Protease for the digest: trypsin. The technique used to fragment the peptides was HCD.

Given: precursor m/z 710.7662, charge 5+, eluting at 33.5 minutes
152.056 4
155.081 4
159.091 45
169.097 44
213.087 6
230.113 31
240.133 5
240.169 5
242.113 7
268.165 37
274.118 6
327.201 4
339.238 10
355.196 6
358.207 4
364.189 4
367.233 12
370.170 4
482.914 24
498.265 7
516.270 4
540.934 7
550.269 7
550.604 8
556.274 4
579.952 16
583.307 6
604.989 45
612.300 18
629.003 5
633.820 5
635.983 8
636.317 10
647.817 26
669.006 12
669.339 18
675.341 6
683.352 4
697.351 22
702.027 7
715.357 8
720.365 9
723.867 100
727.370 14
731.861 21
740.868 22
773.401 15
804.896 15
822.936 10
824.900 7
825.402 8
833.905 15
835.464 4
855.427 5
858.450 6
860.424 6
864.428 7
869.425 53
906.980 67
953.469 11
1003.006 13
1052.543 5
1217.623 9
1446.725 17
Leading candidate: KINNAHTIGC[Carbamidomethyl]NAVSWAPAVVPGSLIDHPSGQKPN [90%]
Modifications: carbamidomethylation on C10; Formula: C155H245N47O47S; Calculated mass: 3548.7947 Da; Bond coverage: 15 of 33; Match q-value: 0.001; Neutral mass: 3548.795 Da; Specificity: one end was not made by the enzyme
Annotated peaks:
y(2) 230.11
y(3) 358.21
y(7) 727.37
y(7)(2+) 364.19
y(8) 864.43
y(13)(2+) 675.34
y(14) 1446.73
y(14)(2+) 723.87
y(14)(3+) 482.91
y(15)(2+) 773.40
y(16)(2+) 822.94
y(17)(2+) 858.45
y(18)(2+) 906.98
y(18)(3+) 604.99
b(11)(2+) 612.30
b(12)(2+) 647.82
b(13)(2+) 697.35
b(14)(2+) 740.87
b(15)(2+) 833.91
b(15)(3+) 556.27
b(16)(2+) 869.43
b(16)(3+) 579.95
b(18)(2+) 953.47
b(18)(3+) 635.98
b(19)(2+) 1003.01
b(19)(3+) 669.01
b(20)(2+) 1052.54
b(20)(3+) 702.03
y(2)-17 213.09
y(14)-17(2+) 715.36
b(14)-18(2+) 731.86
b(15)-18(2+) 824.90
b(16)-18(2+) 860.42
internal-PG 155.08
internal-AP 169.10
internal-APA 240.13
internal-PGS 242.11
internal-PAV 268.17
internal-SW 274.12
internal-PGSL 355.20
internal-PAVV 367.23
internal-PSGQ 370.17
internal-PSGQK 498.27
internal-PGSLID 583.31
immonium W 159.09
b(18)(3+) M+1 636.32
b(19)(3+) M+1 669.34
b(15)-18(2+) M+1 825.40